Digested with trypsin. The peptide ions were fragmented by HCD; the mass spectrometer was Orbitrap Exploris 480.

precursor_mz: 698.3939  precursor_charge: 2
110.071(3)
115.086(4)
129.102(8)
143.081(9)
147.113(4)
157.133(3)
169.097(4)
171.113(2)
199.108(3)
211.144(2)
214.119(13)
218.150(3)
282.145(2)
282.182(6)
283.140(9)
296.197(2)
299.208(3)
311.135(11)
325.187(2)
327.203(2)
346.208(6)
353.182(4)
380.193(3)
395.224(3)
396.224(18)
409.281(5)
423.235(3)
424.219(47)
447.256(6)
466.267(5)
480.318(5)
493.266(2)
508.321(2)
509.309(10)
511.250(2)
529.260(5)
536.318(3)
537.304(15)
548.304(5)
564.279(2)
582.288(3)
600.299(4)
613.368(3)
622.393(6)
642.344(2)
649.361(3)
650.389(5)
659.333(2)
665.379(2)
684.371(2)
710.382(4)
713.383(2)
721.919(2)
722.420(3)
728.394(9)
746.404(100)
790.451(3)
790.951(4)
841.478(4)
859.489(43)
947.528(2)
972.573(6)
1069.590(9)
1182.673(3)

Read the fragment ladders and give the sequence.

Charge 2+ and m/z 698.3939 put the neutral mass of the precursor at 1394.773 Da.

y ladder, read from the C-terminal end, beginning with water plus a proton (19.018):
y1 147.113: +128.095 = K
y2 218.150: +71.037 = A
y(n) 346.208: +128.058 = possibly Q, or A + G (order not shown)
y(n) 447.256: +101.048 = T
y(n) 548.304: +101.048 = T
y(n) 746.404: +198.100 = possibly P + T (order not shown)
y(n) 859.489: +113.085 = L/I
y(n) 972.573: +113.084 = L/I
y(n) 1069.590: +97.017 = N(-17.03)
y(n) 1182.673: +113.083 = L/I
Beyond the last y ion, up to the whole peptide (MH+): 213.11 = possibly G + R, or N + V (order not shown)

The b ladder begins at 1.007 (a proton) and is read from the N-terminus:
b2 143.081: +142.074 = maybe A + A
b3 214.119: +71.038 = A
b4 327.203: +113.084 = L/I
b5 424.219: +97.016 = N(-17.03)
b6 537.304: +113.085 = L/I
b7 650.389: +113.085 = L/I

These singly charged ions give only part of the sequence: {142.074}ALN(-nh3)LL{198.100}TT{128.058}AK. L = Leu or Ile.

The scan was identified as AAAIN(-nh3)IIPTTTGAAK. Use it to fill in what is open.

142.074 Da is AA, whose residues add up to 142.074.
198.100 Da is PT, whose residues add up to 198.100.
128.058 Da is GA, whose residues add up to 128.059.
Its calculated mass is 1394.777 Da, and the precursor gives 1394.773.

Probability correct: 0.90
What each peak is: 115.086 (a2); 129.102 (y1-H2O); 143.081 (b2); 147.113 (y1); 171.113 (internal-PT-CO); 199.108 (internal-PT); 211.144 (internal-IP); 214.119 (b3); 218.150 (y2); 282.145 (internal-AIN(-nh3)); 299.208 (a4); 327.203 (b4); 346.208 (y4); 353.182 (internal-AAIN(-nh3)); 396.224 (a5); 424.219 (b5); 447.256 (y5); 509.309 (a6); 529.260 (internal-PTTTGA); 537.304 (b6); 548.304 (y6); 622.393 (a7); 650.389 (b7); 728.394 (y8-H2O); 746.404 (y8); 841.478 (y9-H2O); 859.489 (y9); 972.573 (y10); 1069.590 (y11); 1182.673 (y12)